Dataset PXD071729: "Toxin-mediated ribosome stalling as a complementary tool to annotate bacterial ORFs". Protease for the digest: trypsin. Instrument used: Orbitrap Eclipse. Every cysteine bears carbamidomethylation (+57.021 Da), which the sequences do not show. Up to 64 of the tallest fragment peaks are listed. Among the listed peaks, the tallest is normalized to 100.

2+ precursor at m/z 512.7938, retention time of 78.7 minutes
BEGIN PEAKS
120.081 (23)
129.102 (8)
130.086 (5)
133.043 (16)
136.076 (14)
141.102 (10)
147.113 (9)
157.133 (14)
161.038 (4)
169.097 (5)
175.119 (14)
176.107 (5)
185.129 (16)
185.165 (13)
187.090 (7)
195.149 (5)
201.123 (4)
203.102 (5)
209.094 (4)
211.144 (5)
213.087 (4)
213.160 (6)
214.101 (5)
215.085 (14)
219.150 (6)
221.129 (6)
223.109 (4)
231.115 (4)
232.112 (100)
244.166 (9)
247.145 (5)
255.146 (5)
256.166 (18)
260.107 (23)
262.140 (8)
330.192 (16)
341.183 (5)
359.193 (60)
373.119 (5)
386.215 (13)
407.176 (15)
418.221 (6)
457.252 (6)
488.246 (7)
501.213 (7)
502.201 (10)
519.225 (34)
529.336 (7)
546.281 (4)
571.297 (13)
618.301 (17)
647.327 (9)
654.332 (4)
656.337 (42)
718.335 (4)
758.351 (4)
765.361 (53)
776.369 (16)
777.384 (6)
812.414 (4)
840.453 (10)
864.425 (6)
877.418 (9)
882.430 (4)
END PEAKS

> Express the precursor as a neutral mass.
Mass (neutral) 1023.573 Da, computed as (m/z − 1.00728) × 2.

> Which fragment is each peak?
175.119: y1+ | 488.246: y4+ | 656.337: y6+ | 840.453: y8+ | 185.129: b2+ | 256.166: b3+ | 157.133: a2+

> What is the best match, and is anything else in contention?
IAALPAPTDR (prob. 99%)
Further peaks fit a co-eluting peptide: CVFVCPDK (2+), giving 147.113: y1+ | 260.107: b2+ | 262.140: y2+ | 359.193: y3+ | 407.176: b3+ | 519.225: y4+ | 765.361: y6+ | 864.425: y7+